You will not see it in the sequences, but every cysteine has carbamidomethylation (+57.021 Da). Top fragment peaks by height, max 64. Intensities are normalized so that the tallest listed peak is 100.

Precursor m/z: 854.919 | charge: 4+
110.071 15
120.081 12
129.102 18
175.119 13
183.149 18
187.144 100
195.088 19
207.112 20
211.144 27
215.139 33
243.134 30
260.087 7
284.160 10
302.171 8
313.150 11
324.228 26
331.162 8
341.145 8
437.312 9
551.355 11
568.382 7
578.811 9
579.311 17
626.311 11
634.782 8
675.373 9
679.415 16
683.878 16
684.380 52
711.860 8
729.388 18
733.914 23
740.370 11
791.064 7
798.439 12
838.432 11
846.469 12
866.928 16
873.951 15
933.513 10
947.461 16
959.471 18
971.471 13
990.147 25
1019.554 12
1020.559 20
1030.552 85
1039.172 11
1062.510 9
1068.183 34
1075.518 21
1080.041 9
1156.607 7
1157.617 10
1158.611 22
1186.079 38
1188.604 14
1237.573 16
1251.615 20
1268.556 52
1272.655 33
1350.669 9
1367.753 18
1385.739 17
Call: TLSFGSDLNYATREDAPVGPHLQSMPSEQIR
How sure: probable
Modifications: none | Chemical formula: C147H230N42O50S | Calculated monoisotopic mass: 3415.6467 Da | Share of listed intensity explained: 31% | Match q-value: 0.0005 | Protein match: Eukaryotic translation initiation factor 3 subunit A (Eif3a, P23116) | Observed mass: 3415.647 Da | Residues whose order the peaks leave open: T1-L2, G5-D15, P17-V18, P20-H21, S24-M25, P26-I30
Peak labels:
110.071 15 Imm-H
120.081 12 Imm-F
129.102 18 none
175.119 13 y1
183.149 18 none
187.144 100 a2
195.088 19 none
207.112 20 none
211.144 27 none
215.139 33 b2
243.134 30 none
260.087 7 internal-GSD
284.160 10 b3-H2O
302.171 8 b3
313.150 11 none
324.228 26 none
331.162 8 none
341.145 8 none
437.312 9 none
551.355 11 none
568.382 7 none
578.811 9 none
579.311 17 none
626.311 11 none
634.782 8 none
675.373 9 none
679.415 16 none
683.878 16 none
684.380 52 none
711.860 8 y12++
729.388 18 y6
733.914 23 none
740.370 11 y13++
791.064 7 none
798.439 12 none
838.432 11 y15++
846.469 12 none
866.928 16 none
873.951 15 y16++
933.513 10 none
947.461 16 y8
959.471 18 none
971.471 13 none
990.147 25 y27+++
1019.554 12 none
1020.559 20 none
1030.552 85 none
1039.172 11 y28+++
1062.510 9 none
1068.183 34 y29+++
1075.518 21 y9
1080.041 9 none
1156.607 7 none
1157.617 10 none
1158.611 22 none
1186.079 38 none
1188.604 14 y10
1237.573 16 none
1251.615 20 none
1268.556 52 none
1272.655 33 none
1350.669 9 none
1367.753 18 none
1385.739 17 none

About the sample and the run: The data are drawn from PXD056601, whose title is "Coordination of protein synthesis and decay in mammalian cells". The analysed material came from Mus musculus. The digesting enzyme was trypsin. The peptide ions were fragmented by HCD; the mass spectrometer was Orbitrap Exploris 480.